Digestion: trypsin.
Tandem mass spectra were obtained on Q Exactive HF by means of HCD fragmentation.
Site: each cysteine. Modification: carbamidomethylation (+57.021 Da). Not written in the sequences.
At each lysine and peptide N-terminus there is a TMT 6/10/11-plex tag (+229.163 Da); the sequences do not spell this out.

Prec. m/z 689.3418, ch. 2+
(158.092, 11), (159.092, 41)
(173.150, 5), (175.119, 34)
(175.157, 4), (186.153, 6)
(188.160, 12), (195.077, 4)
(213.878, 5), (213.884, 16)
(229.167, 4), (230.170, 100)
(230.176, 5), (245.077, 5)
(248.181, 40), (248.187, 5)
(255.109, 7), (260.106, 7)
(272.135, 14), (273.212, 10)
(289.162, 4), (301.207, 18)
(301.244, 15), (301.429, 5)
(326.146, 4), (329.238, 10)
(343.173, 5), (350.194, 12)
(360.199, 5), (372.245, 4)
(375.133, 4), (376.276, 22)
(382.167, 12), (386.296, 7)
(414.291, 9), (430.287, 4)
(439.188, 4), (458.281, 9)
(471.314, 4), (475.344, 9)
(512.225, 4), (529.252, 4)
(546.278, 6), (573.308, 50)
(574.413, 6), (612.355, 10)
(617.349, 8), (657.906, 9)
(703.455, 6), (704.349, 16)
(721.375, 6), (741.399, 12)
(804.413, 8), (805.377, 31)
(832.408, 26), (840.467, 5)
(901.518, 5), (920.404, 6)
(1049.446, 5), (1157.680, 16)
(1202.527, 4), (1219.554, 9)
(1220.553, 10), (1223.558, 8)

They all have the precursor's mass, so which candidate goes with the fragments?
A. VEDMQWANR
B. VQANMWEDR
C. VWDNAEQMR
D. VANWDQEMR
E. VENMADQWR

Final answer: A, VEDMQWANR. Matched ions (b and y): 12 for A, 3 for B, 3 for C, 3 for D and 5 for E.

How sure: 99%
Ion assignments: 230.17 (intact tag), 573.31 (b3), 159.09 (imm. W), 175.12 (y1), 805.38 (y6), 832.41 (b5), 704.35 (b4), 301.24 (a1), 272.14 (y2-NH3), 158.09 (y1-NH3), 329.24 (b1), 458.28 (b2), 804.41 (a5), 546.28 (y4), 920.40 (y7), 1049.45 (y8), 343.17 (y3-NH3), 360.20 (y3), 529.25 (y4-NH3), 289.16 (y2), 375.13 (DMQ internal), 430.29 (a2)